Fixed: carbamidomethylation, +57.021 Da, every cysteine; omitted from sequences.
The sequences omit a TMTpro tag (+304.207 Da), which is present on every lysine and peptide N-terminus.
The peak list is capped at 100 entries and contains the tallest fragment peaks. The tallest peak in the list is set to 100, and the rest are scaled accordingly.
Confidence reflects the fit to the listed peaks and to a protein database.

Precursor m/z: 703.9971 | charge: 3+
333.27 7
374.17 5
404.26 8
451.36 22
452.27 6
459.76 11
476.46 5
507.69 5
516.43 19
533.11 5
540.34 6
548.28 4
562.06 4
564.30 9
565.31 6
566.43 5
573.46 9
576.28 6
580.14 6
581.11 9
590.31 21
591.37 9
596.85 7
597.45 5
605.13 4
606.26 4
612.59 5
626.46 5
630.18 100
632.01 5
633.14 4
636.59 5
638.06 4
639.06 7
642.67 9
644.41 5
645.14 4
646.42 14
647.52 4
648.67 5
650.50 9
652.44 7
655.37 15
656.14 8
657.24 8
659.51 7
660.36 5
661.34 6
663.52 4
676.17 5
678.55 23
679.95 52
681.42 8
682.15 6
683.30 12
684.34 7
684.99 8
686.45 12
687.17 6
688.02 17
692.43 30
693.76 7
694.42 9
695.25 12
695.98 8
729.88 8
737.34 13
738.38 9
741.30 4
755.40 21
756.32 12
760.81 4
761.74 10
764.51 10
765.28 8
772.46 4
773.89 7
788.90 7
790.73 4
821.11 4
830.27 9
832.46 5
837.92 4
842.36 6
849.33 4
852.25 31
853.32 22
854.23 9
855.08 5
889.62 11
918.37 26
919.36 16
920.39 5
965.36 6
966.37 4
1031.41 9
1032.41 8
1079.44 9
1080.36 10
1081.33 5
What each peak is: 333.27 y3 +GTR, 404.26 y4 +A, 590.31 y6 +GE, 737.34 y7 +F, 852.25 y8 +D, 965.36 y9 +I, 1079.44 y10 +N, 755.40 b4, 918.37 b5 +Y, 1031.41 b6 +I, 630.18 b8++ +NI, 889.62 b13++, 657.24 b4-H3PO4, 678.55 y12++ or b9-H2O++, 591.37 y6 iso1, 756.32 b4 iso1, 919.36 b5 iso1, 966.37 y9 iso1
Peptide: S(+79.97)PGEYINIDFGEAGTR
Match probability: 98%
Other candidates: n/a
Modified residues: phosphorylation on S1; Formula: C83[13C]7H138N21[15N]2O33P; Intensity explained: 33%; Bonds covered: 9 of 15; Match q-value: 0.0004; From protein: Insulin receptor substrate 2 (Irs2, P81122); Residues: 907-922; Precursor neutral mass: 2108.969 Da

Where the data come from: Organism(s): Mus musculus. Conditions of this sample: strain: Collaborative Cross strains (mixed in multiplex); material: kidney; treatment: fasted 6 hours; extract: Fe-NTA phosphopeptide enrichment; multiplexed samples: male and female mice of 58 Collaborative Cross strains plus pooled reference. The proteins underwent trypsin digestion. The fragments were produced by CID. Fragments were measured at unit resolution, so match them within 0.5 m/z.